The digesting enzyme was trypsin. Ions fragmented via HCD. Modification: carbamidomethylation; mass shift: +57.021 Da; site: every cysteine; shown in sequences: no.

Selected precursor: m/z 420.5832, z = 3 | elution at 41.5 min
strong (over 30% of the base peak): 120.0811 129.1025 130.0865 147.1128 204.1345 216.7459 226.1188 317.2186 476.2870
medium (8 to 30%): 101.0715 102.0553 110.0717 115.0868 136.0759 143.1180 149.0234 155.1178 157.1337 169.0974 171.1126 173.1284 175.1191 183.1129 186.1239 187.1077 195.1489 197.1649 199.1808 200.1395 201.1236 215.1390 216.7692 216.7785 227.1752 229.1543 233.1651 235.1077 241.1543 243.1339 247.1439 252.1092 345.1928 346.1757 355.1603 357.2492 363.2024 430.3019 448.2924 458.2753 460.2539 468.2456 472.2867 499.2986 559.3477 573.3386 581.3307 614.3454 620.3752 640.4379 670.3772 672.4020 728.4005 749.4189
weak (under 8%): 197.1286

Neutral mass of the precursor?
A neutral mass of 1258.728 Da follows from (m/z − 1.00728) × 3.

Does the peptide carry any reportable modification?
No reportable modification.

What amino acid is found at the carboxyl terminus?
Lysine, K.

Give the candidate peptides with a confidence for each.
KAYLPQELLGK
Chance of being right: 99%

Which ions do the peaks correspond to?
[(101.0715, "Q immonium"), (102.0553, "E immonium"), (129.1025, "y1-18"), (130.0865, "y1-17"), (136.0759, "Y immonium"), (143.1180, "LG-28 internal"), (147.1128, "y1"), (171.1126, "LG internal"), (183.1129, "b2-17"), (186.1239, "y2-18"), (187.1077, "y2-17"), (199.1808, "LL-28 internal"), (200.1395, "b2"), (204.1345, "y2"), (215.1390, "EL-28 internal"), (226.1188, "PQ internal"), (227.1752, "LL internal"), (235.1077, "AY internal"), (243.1339, "EL internal"), (317.2186, "y3"), (345.1928, "b3-18"), (346.1757, "b3-17"), (355.1603, "PQE internal"), (363.2024, "b3"), (430.3019, "y4"), (448.2924, "a4"), (458.2753, "b4-18"), (468.2456, "LPQE internal"), (476.2870, "b4"), (559.3477, "y5"), (573.3386, "b5"), (581.3307, "PQELL internal"), (670.3772, "y6-17")]

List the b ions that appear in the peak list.
b2, b3, b4 and b5.

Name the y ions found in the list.
y1, y2, y3, y4 and y5.

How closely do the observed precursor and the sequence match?
Error in ppm: -0.6 (calculated m/z 420.5835).

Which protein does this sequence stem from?
Small ribosomal subunit protein mS29 (DAP3, P51398, Homo sapiens), residues 321 to 331.